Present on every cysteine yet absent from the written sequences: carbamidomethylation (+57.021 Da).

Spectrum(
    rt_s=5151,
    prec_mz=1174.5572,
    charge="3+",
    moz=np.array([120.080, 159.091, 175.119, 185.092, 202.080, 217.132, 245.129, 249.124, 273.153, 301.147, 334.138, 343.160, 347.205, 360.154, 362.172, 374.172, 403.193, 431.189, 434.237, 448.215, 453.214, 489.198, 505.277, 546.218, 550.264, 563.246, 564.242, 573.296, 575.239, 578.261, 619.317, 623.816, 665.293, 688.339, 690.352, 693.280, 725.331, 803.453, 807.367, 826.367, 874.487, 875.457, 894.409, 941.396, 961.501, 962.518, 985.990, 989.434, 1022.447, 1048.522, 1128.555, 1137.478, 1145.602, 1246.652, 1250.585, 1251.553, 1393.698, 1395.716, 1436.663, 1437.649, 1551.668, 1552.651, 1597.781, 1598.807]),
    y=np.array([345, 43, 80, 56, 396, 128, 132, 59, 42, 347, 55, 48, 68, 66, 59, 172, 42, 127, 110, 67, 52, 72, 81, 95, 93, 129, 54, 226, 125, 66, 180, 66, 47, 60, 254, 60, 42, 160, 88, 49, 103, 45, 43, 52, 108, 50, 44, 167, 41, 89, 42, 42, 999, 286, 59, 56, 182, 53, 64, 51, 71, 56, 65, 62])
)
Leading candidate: SNVFDPFSQDLWDPFEGFFTPSSALANASTAR [firm]
Elemental formula: C161H225N39O51
Theoretical neutral mass: 3520.6212 Da
Error: +8.1 ppm
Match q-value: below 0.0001
From protein: 18.1 kDa class I heat shock protein (HSP18.1, P19037)
Residues: 13-44
Interpreted peaks: 1145.602: y(12); 202.080: b(2); 301.147: b(3); 120.080: immonium F; 1246.652: y(13); 690.352: y(7); 573.296: y(12)++; 1393.698: y(14); 619.317: y(6); 374.172: internal-PFE; 245.129: internal-PF; 563.246: b(5); 217.132: internal-PF-CO; 431.189: b(4)-NH3; 434.237: y(4); 961.501: y(10); 874.487: y(9); 546.218: b(5)-NH3; 1048.522: y(11); 807.367: b(7); 505.277: y(5); 175.119: y(1); 489.198: internal-DPFE; 1551.668: b(13); 347.205: y(3); 448.215: b(4); 360.154: internal-FDP; 578.261: internal-PFEGF; 623.816: y(13)++; 1597.781: y(16); 1436.663: b(12); 688.339: y(14)-H2O++; 1250.585: b(11); 362.172: internal-VFD; 249.124: internal-FT; 185.092: internal-PS; 334.138: internal-FEG; 453.214: internal-GFFT; 343.160: internal-PSSA; 985.990: y(19)++; 894.409: b(8); 159.091: immonium W; 1137.478: b(10); 725.331: internal-PFEGFF; 273.153: a(3); 1128.555: y(12)-NH3; 1022.447: b(9)

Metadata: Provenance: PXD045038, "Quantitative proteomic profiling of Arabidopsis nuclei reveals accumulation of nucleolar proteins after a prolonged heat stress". Origin (species): Arabidopsis thaliana. Sample conditions: strain: Col-0; material: seedling nuclei; time: 15-day-old seedlings; medium: MS medium with 1% sucrose; extract: nuclear protein extract. Digest: trypsin. Mass spectrometer: Q Exactive Plus.